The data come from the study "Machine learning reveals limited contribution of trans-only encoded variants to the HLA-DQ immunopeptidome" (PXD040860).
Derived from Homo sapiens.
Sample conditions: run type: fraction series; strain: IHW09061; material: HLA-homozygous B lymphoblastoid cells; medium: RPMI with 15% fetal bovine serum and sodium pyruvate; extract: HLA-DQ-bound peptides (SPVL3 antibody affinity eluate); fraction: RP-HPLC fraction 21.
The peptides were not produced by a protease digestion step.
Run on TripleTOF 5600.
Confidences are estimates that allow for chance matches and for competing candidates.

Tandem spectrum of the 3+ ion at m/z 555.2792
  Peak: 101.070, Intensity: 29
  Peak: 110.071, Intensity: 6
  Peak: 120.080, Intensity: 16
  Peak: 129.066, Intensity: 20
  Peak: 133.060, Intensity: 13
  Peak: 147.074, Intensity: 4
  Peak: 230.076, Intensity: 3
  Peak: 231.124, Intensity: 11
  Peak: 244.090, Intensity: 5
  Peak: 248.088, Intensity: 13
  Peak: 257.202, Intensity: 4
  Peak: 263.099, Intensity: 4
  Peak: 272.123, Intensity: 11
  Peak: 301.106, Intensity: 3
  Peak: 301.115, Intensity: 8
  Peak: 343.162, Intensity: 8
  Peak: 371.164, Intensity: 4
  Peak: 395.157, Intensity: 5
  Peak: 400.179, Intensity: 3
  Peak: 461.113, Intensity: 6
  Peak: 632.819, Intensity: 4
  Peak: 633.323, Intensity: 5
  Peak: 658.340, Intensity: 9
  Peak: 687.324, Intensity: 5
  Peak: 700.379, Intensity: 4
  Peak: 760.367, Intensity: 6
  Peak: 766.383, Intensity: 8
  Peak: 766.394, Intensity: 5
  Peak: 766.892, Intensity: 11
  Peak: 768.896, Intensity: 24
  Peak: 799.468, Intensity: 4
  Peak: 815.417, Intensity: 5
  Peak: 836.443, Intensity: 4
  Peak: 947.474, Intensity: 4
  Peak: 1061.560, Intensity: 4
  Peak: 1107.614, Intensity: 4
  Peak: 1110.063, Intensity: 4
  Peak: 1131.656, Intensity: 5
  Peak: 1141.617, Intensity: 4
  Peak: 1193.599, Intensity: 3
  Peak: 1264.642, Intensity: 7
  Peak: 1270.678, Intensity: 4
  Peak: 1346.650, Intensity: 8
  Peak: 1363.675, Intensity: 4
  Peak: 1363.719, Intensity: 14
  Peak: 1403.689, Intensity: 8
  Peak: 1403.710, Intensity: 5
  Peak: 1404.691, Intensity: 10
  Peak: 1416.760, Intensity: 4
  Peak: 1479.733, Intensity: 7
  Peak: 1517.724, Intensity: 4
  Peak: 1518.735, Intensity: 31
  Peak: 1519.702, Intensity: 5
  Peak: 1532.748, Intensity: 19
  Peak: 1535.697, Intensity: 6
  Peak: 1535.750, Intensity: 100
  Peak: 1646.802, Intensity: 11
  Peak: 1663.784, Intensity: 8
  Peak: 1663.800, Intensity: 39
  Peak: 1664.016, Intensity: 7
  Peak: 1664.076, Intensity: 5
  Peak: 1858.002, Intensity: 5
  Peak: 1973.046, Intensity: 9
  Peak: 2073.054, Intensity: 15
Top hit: GAGDVAFVKHSTVFDN (prob. 99%)
Explained intensity: 59%
Bond coverage: 8 of 15
Residues whose order the peaks leave open: G1-A2, G3-D4, F7-V8, K9-V13
Annotation:
101.070  a2
110.071  H immonium
120.080  F immonium
129.066  b2
133.060  y1
230.076  y2-H2O
244.090  internal AGD
248.088  y2
263.099  internal FD
272.123  internal GDV
301.115  b4
343.162  internal AGDV
395.157  y3
400.179  b5
632.819  y11²⁺
633.323  y11²⁺+i
766.383  b15²⁺
766.892  b15²⁺+i
947.474  y8
1193.599  y10
1264.642  y11
1363.719  y12
1517.724  y14-H2O
1518.735  y14-NH3
1535.750  y14
1663.800  prec